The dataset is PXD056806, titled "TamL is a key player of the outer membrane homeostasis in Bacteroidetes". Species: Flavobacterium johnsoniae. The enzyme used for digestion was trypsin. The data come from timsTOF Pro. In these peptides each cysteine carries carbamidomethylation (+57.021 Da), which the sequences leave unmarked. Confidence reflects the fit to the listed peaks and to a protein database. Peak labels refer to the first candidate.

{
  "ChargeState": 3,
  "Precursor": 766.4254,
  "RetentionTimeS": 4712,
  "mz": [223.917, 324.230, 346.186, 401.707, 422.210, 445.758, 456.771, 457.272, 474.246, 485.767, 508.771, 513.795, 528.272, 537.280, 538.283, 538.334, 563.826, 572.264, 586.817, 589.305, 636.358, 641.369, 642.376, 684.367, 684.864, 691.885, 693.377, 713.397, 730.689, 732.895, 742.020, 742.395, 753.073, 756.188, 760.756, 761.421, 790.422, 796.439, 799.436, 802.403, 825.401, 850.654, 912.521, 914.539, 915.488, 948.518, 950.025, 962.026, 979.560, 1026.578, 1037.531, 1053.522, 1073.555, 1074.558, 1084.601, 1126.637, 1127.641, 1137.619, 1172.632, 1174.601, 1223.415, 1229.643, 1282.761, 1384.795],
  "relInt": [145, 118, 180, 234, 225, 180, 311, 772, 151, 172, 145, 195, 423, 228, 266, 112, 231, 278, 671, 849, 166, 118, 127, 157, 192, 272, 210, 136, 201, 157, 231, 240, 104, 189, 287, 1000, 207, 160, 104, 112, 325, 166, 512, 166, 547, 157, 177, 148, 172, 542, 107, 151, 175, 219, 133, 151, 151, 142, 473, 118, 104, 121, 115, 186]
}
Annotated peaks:
ion	m/z
y4	589.305
y7	912.521
y7²⁺	456.771
y8	1026.578
y8²⁺	513.795
y11²⁺	641.369
y12²⁺	691.885
b7	802.403
b7²⁺	401.707
b8	915.488
b9²⁺	508.771
b10	1073.555
b10²⁺	537.280
b11	1172.632
b11²⁺	586.817
b12²⁺	636.358
b13²⁺	693.377
b5-NH3	528.272
b13-H2O²⁺	684.367
b13-NH3²⁺	684.864
b14-H2O²⁺	732.895
precursor-NH3³⁺	760.756
internal-PLI	324.230
b10 M+1	1074.558
Ranking: {"RTSSLEQLTGVVNPLIWEVR": "highly likely, 90%"}
PTMs: none
Formula: C102H169N29O31
Calculated mass: 2296.2539 Da
Mass error: +0.2 ppm
Matched intensity: 47%
Bond coverage: 8 of 19
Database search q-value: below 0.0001
From protein: Starch-binding associating with outer membrane (SAMN05444388_102377, A0A1M5J402)
Residues: 461-480
Organism: Flavobacterium johnsoniae
Measured neutral mass: 2296.254 Da